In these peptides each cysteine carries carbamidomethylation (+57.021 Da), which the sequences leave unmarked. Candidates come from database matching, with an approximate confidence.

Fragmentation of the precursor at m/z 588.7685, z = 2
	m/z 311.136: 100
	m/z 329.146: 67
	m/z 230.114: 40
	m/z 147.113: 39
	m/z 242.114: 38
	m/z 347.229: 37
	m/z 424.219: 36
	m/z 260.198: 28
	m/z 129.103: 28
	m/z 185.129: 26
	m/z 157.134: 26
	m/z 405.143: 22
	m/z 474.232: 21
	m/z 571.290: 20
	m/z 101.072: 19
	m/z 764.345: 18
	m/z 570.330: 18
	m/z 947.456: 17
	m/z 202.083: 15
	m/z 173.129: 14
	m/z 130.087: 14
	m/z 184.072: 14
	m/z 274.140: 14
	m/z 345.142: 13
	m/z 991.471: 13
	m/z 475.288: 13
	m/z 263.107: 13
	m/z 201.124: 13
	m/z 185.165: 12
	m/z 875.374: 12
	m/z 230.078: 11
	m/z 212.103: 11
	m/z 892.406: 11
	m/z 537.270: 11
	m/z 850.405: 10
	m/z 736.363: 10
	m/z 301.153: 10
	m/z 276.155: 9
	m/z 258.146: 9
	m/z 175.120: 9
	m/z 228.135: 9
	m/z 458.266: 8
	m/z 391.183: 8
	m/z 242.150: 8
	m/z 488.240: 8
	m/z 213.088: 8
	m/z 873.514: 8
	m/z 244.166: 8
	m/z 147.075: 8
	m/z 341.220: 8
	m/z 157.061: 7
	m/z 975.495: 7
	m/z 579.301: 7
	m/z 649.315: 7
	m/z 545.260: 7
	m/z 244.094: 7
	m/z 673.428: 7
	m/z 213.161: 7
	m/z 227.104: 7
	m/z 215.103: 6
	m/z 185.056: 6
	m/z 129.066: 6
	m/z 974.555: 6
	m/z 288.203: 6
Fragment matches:
y1 147.113
y5 537.270
y7 736.363
y8 850.405
y9 947.456
y9^2+ 474.232
b2 230.078
y1-H2O 129.103
y1-NH3 130.087
a2 202.083
immonium Q 101.072
Peptide call: NDPNAQGDAFK, 0.85
Modified residues: none; Formula: C49H73N15O19; Calculated mass: 1175.5207 Da; Intensity explained: 19%; Bond coverage: 5 of 10; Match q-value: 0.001; Measured neutral mass: 1175.522 Da; Order taken from the database: N1-D2, A5-Q6, G7-F10

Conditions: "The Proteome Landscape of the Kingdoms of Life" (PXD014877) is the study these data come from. Experimental condition: organism: Gallus gallus; fraction: high-pH fraction 7. Cleavage enzyme: trypsin. Fragmentation: HCD; instrument: Q Exactive.